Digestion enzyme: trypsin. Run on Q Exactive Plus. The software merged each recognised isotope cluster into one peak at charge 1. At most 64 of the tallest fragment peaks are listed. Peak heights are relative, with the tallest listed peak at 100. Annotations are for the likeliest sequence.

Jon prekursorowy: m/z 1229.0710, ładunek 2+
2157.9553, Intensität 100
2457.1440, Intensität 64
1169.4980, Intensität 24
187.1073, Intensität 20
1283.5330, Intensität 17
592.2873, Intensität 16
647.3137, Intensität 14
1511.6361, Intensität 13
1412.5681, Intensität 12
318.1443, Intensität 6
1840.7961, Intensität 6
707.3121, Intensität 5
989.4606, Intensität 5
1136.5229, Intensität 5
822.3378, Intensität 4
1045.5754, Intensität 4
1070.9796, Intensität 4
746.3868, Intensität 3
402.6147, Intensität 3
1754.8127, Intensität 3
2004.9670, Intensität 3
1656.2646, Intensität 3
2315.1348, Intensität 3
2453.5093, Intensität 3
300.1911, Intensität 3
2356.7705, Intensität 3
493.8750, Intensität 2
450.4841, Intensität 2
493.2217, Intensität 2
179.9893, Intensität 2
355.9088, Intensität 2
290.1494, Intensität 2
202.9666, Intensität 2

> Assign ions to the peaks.
y4 at 493.2217; y5 at 592.2873; y6 at 707.3121; y7 at 822.3378; y10 at 1169.4980; y11 at 1283.5330; y12 at 1412.5681; y13 at 1511.6361; y17 at 1840.7961; y20 at 2157.9553; b2 at 187.1073; b3 at 300.1911; b11 at 1045.5754; y20-NH3++ at 1070.9796; precursor at 2457.1440; internal PGY at 318.1443

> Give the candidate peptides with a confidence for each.
SVLPGYSGGKVENPSYDDVC(+57.02)TGR
Est. probability: 99%

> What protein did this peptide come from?
Peptide methionine sulfoxide reductase MsrA (msrA, A0A060HLH1), residues 28 to 50.

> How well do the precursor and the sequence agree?
-0.1 ppm, based on a calculated m/z of 1229.0712.